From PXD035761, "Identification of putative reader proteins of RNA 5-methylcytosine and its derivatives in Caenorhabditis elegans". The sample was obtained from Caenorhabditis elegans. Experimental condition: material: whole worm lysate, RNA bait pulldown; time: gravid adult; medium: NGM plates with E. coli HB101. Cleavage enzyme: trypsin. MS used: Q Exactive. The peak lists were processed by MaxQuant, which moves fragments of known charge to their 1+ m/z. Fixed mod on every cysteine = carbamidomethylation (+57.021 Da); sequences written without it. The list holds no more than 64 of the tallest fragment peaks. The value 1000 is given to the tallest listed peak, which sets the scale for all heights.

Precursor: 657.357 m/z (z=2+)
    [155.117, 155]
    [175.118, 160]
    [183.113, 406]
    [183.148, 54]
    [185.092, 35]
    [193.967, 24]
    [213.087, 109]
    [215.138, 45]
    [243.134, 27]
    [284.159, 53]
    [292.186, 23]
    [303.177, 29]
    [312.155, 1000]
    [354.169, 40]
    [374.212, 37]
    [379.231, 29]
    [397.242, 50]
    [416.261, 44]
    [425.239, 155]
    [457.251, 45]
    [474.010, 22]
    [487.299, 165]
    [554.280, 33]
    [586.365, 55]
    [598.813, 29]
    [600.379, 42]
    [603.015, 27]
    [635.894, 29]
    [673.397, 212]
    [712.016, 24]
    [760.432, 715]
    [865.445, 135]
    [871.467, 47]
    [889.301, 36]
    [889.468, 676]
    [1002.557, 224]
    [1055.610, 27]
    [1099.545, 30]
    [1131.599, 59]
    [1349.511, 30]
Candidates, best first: {"[Delta:H(2)C(2)]-VGELESSVALQR": 0.85}
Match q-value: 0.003
Protein's organism: Caenorhabditis elegans
Order not fixed by the main ion series: V1-G2
Ion assignments:
- a2, 155.117
- y1, 175.118
- b2, 183.113
- internal EL-28, 215.138
- internal EL, 243.134
- a3, 284.159
- y2, 303.177
- b3, 312.155
- a4, 397.242
- y3, 416.261
- b4, 425.239
- y4, 487.299
- b5, 554.280
- y5, 586.365
- y6, 673.397
- y7, 760.432
- y8-18, 871.467
- y8, 889.468
- y9, 1002.557
- y10, 1131.599